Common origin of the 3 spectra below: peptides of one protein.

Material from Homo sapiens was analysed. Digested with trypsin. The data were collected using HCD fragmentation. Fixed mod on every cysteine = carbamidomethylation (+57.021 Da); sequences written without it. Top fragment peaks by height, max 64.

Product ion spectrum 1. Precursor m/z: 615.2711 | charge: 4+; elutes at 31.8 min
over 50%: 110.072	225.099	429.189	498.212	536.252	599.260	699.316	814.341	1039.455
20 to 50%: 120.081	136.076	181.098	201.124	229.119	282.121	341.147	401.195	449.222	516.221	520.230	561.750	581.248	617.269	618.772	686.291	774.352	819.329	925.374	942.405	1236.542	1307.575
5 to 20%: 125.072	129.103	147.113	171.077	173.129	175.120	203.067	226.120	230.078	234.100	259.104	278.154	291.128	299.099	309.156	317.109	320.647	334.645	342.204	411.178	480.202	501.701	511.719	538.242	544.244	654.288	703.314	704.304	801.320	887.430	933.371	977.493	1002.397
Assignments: 814.341 -> y7, 536.252 -> y5, 699.316 -> y6, 498.212 -> b5-H2O, 429.189 -> b4, 225.099 -> b2, 1039.455 -> y9, 110.072 -> imm(H), 599.260 -> b6-H2O, 618.772 -> y11-H2O++, 819.329 -> b8, 561.750 -> y10-H2O++, 516.221 -> b5, 925.374 -> y8-NH3, 1236.542 -> y11-H2O, 520.230 -> y9++, 942.405 -> y8, 449.222 -> y4, 1307.575 -> y12-H2O, 136.076 -> imm(Y), 282.121 -> b3, 617.269 -> b6, 401.195 -> a4, 341.147 -> int PQD, 686.291 -> b7-H2O, 120.081 -> imm(F), 201.124 -> int SI, 129.103 -> y1-H2O, 173.129 -> int SI-CO, 704.304 -> b7, 299.099 -> int SDN-H2O, 147.113 -> y1, 278.154 -> y2, 511.719 -> y9-NH3++, 203.067 -> int SD, 801.320 -> b8-H2O, 654.288 -> y12-H2O++, 933.371 -> b9, 1002.397 -> b10-H2O, 226.120 -> int PQ, 230.078 -> int DN, 411.178 -> b4-H2O, 501.701 -> b10-H2O++, 317.109 -> int SDN, 259.104 -> int SGN
Peptide matches:
1. HSGFSTSDNSIANTPQDYSGNMK: confident

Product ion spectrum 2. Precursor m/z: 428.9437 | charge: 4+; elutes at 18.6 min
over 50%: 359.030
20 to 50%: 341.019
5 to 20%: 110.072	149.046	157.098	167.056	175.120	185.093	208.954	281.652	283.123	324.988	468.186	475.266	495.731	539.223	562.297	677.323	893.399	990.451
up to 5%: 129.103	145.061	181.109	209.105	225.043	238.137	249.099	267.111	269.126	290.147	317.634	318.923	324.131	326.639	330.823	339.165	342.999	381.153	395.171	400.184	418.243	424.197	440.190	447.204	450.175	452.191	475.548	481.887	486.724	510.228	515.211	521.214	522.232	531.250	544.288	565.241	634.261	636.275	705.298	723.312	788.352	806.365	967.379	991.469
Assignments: 562.297 -> y5, 157.098 -> a2, 281.652 -> y5++, 495.731 -> y9++, 175.120 -> y1, 185.093 -> b2, 110.072 -> imm(H), 893.399 -> y8, 677.323 -> y6, 475.266 -> y4, 990.451 -> y9, 806.365 -> y7, 447.204 -> y8++, 290.147 -> y2, 510.228 -> y15+++, 238.137 -> y4++, 209.105 -> int HA, 531.250 -> y10++, 418.243 -> y3, 339.165 -> y6++, 330.823 -> y9+++, 326.639 -> b7++, 395.171 -> y7-NH3++, 486.724 -> y9-H2O++, 565.241 -> int PSGGEH, 317.634 -> b7-H2O++, 788.352 -> y7-H2O, 249.099 -> int EH-H2O, 267.111 -> int EH, 723.312 -> b8, 634.261 -> b7-H2O, 324.131 -> int GEH, 145.061 -> int SG, 381.153 -> int GGEH, 544.288 -> y5-H2O, 181.109 -> int HA-CO, 515.211 -> b6, 400.184 -> y11+++, 705.298 -> b8-H2O
Peptide matches:
1. SPSGGEHAPSEDSGKDR: confident

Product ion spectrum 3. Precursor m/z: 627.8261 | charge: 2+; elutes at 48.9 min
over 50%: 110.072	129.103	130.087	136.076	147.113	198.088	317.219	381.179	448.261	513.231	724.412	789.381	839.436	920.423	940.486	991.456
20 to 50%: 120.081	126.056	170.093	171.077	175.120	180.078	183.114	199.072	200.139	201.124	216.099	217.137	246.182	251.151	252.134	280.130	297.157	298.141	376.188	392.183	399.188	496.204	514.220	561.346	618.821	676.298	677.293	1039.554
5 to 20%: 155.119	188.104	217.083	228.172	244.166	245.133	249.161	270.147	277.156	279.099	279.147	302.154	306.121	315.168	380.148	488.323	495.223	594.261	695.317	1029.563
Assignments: 724.412 -> y6, 789.381 -> b7-H2O, 147.113 -> y1, 940.486 -> y8, 839.436 -> y7, 317.219 -> y3, 129.103 -> y1-H2O, 130.087 -> y1-NH3, 448.261 -> y4, 920.423 -> b8-H2O, 198.088 -> b2-H2O, 991.456 -> b9-H2O, 136.076 -> imm(Y), 513.231 -> b5-H2O, 676.298 -> b6-H2O, 618.821 -> p-H2O++, 561.346 -> y5, 246.182 -> y2, 1039.554 -> y9, 298.141 -> b3-NH3, 199.072 -> b2-NH3, 183.114 -> int VT-H2O, 217.137 -> int LM-CO, 201.124 -> int VT, 514.220 -> b5-NH3, 297.157 -> b3-H2O, 392.183 -> int DYL, 399.188 -> b4-NH3, 216.099 -> b2, 245.133 -> int LM, 380.148 -> int TDY, 277.156 -> int YL, 279.099 -> int DY, 217.083 -> int TD, 188.104 -> a2, 249.161 -> int YL-CO, 302.154 -> int MAV, 315.168 -> b3, 228.172 -> y2-H2O
Peptide matches:
1. QSVTDYLMAVK: confident

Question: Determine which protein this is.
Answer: Phosphatidylinositol-3-phosphate phosphatase MTMR7 (MTMR7, Q9Y216).

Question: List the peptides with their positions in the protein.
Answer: QSVTDYLMAVK (515-525), HSGFSTSDNSIANTPQDYSGNMK (565-587), SPSGGEHAPSEDSGKDR (634-650).

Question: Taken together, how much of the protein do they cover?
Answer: Coverage 8% (51/660 residues).